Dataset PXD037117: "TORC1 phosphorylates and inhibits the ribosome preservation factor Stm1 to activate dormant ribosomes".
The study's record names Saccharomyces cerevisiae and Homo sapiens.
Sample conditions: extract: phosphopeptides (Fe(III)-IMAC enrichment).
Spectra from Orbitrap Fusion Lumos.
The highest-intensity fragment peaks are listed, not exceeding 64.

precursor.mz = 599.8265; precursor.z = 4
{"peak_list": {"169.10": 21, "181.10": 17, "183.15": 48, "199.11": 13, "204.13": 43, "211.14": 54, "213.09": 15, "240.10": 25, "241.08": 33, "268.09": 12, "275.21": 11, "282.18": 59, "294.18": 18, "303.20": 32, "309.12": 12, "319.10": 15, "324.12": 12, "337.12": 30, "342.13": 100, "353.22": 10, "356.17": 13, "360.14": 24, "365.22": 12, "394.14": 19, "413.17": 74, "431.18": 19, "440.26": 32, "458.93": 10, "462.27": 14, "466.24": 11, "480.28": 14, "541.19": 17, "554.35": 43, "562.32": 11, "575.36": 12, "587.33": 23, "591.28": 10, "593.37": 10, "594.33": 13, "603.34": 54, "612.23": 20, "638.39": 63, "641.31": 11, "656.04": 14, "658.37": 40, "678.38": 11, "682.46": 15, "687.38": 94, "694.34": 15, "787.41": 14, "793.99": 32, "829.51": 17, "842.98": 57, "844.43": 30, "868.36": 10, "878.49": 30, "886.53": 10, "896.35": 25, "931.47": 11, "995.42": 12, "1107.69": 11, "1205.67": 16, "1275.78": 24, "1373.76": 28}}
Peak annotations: no ion series assigned
Candidates, best first: no reliable match